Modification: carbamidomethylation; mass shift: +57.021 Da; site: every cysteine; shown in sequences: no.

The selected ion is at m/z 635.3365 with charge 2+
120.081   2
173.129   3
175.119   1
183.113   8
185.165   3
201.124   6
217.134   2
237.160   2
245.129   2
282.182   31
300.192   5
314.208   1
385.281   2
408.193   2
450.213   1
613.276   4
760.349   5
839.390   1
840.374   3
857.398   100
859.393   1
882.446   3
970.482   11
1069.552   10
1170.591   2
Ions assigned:
| m/z | ion |
|---|---|
| 175.119 | y1 +R |
| 450.213 | y4 +MGS |
| 613.276 | y5 +Y |
| 760.349 | y6 +F |
| 857.398 | y7 +P |
| 970.482 | y8 +I |
| 1069.552 | y9 +V |
| 1170.591 | y10 +T |
| 201.124 | b2 +VT |
| 300.192 | b3 +V |
| 839.390 | y7-18 |
| 840.374 | y7-17 |
| 183.113 | b2-18 |
| 282.182 | b3-18 |
| 173.129 | a2 |
| 217.134 | internal-PF-28 |
| 245.129 | internal-PF |
| 314.208 | internal-TVI |
| 408.193 | internal-PFY |
| 120.081 | imm F |
Putative peptide: VTVIPFYMGSR [confident, 99%]
Precursor mass error: -0.2 ppm | Matched intensity: 95% | Backbone bonds with an ion: 8 of 10 | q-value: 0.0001 | Order not fixed by the main ion series: M8-S10

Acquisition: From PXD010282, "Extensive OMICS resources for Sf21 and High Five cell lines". The study covers Spodoptera frugiperda and Trichoplusia ni. Sample conditions: strain: High Five; material: cells; extract: tryptic peptides, high pH reversed-phase prefractionated; method: MaxQuant Andromeda peak list, HCD FTMS. The peptides come from proteins digested with trypsin. The peak lists were processed by MaxQuant, which moves fragments of known charge to their 1+ m/z.